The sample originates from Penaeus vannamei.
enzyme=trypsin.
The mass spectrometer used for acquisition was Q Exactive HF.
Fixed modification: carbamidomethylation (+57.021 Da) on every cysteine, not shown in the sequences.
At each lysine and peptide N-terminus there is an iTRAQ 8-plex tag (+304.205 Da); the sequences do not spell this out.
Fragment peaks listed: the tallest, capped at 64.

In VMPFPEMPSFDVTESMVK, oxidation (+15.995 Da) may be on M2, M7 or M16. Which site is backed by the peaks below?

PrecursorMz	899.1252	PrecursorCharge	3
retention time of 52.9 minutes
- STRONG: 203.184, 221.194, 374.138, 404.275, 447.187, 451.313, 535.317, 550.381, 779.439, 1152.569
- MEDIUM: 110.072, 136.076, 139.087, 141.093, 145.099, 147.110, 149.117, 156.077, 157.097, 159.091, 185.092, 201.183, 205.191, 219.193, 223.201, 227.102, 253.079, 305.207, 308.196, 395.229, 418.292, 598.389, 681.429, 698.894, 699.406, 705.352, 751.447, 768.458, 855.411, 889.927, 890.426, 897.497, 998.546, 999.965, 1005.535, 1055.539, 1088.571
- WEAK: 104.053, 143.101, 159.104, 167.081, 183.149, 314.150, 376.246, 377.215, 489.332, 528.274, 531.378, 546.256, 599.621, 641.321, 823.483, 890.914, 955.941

The answer is M7, corresponding to VMPFPEM[Oxidation]PSFDVTESMVK. Take b2 at 535.317, b4 at 779.439 and b6 at 1005.535: this evidence fits M7 and not M2. The evidence from y4 at 768.458, y6 at 998.546 and b7 at 1152.569 fits M7 and not M16.

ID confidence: very high
Fragment ions:
y1 451.31
y2 550.38
y3 681.43
y4 768.46
y5 897.50
y6 998.55
b1 404.28
b2 535.32
b4 779.44
b6 1005.54
b7 1152.57
b7-CH4SO 1088.57
a4 751.45
int(PEM[Oxidation]) 374.14
int(PSFD) 447.19
int(PSFDV) 546.26
imm M 104.05